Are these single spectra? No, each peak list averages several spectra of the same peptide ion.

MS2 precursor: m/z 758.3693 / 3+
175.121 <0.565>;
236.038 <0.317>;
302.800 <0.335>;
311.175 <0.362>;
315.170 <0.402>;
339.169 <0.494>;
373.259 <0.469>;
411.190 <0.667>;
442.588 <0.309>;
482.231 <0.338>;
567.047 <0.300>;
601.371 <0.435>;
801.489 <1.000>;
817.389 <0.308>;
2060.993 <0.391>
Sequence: E[-18.0106]NLSDWDTDSDVLSLLDVVR
Confidence in the match: 90%
Modifications: cyclisation to pyroglutamate on E1 | Chemical formula: C98H153N25O37 | Protein match: NAD-dependent malic enzyme (maeA, P26616) | Residues: 360-379 | Organism: Escherichia coli | Order taken from the database: E1-L3, S4-L13, S14-L15, L16-D17
Fragment assignments: 175.121 = y1, 311.175 = a3, 315.170 = int NLS, 339.169 = b3, 373.259 = y3, 601.371 = y5, 801.489 = y7

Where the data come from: The sample comes from Escherichia coli. How were the ions fragmented? By HCD.